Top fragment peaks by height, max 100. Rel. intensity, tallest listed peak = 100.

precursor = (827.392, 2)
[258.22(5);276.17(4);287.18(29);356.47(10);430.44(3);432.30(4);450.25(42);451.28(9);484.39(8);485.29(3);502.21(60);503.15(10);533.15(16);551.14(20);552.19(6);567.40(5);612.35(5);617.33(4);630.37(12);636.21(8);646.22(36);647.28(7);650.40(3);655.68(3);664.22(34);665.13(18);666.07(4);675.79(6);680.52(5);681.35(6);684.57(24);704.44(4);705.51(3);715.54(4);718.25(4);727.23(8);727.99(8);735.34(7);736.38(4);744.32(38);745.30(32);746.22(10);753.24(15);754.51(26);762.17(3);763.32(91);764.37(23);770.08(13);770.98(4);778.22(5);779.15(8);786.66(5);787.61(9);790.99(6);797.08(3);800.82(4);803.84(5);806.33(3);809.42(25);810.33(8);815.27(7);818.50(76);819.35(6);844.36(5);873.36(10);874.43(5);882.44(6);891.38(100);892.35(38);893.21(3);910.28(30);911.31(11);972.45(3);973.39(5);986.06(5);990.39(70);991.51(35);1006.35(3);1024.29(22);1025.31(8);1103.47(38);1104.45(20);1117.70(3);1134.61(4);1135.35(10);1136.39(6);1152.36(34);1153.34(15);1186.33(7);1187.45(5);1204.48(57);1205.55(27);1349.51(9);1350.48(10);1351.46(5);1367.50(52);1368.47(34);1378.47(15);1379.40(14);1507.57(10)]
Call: C(mmts)HYTLVFNKPEEK
Assignment confidence: 99%
Modifications: methylthio (MMTS) blocking on C1; Elemental formula: C74H112N18O21S2; Share of listed intensity explained: 80%; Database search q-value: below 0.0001; Protein: Ubiquitin-like domain-containing protein (BEMITA_LOCUS9378, A0A9P0F5L3); Residues: 144-156; Protein's organism: Bemisia tabaci; Order not shown by the fragments: P10-E11
Labelled peaks:
276.17,y(2)
287.18,b(2)
450.25,b(3)
451.28,b(3) 13C
502.21,y(4)
503.15,y(4) 13C
533.15,b(4)-H2O
551.14,b(4)
612.35,y(5)-H2O
630.37,y(5)
636.21,a(5)
646.22,b(5)-H2O
647.28,b(5)-H2O 13C
664.22,b(5)
665.13,b(5) 13C
684.57,y(11)++
727.23,y(6)-NH3
735.34,a(6)
744.32,y(6)
753.24,y(12)++
754.51,b(12)++
763.32,b(6)
764.37,b(6) 13C
818.50,precursor-H2O++
873.36,y(7)-H2O
891.38,y(7)
892.35,y(7) 13C
910.28,b(7)
911.31,b(7) 13C
972.45,y(8)-H2O
973.39,y(8)-NH3
990.39,y(8)
991.51,y(8) 13C
1006.35,b(8)-H2O
1024.29,b(8)
1025.31,b(8) 13C
1103.47,y(9)
1104.45,y(9) 13C
1135.35,b(9)-NH3
1136.39,b(9)-NH3 13C
1152.36,b(9)
1153.34,b(9) 13C
1204.48,y(10)
1205.55,y(10) 13C
1350.48,a(11) or y(11)-NH3
1367.50,y(11)
1368.47,y(11) 13C
1378.47,b(11)
1379.40,b(11) 13C
1507.57,b(12)

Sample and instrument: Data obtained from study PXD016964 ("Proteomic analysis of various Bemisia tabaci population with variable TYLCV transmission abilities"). The sample was prepared from Bemisia tabaci. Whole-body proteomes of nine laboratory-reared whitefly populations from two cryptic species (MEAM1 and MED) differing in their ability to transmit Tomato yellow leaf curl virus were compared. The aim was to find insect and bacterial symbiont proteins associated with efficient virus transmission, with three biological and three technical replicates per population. Sample details: material: whole adult insects; medium: cotton seedlings. Proteolytic enzyme: trypsin. Instrument = LTQ Orbitrap Velos. Low-resolution MS/MS; allow 0.5 m/z on fragment masses.